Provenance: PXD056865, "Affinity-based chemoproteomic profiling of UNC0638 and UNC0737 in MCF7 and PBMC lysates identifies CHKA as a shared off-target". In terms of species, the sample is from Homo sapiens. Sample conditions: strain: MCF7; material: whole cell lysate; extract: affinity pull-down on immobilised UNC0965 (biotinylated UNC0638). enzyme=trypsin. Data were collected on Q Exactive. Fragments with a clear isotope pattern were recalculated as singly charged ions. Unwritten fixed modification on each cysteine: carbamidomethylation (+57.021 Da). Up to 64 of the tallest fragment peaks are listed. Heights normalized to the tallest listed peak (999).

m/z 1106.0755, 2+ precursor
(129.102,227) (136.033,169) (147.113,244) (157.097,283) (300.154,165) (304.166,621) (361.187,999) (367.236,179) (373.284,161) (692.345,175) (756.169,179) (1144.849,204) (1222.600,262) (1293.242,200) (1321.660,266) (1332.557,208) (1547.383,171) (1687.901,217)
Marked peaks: y1 +K (147.113) | y12 (1222.600) | y13 +V (1321.660) | y17 (1687.901) | b1 +[Carbamyl]-I (157.097) | b2 +F (304.166) | b3 +G (361.187) | a1 (129.102) | internal-PVGI (367.236)
Plausible peptides:
* [Carbamyl]-IFGYPVGIVGNNGVLFSESAK (possible, 40%)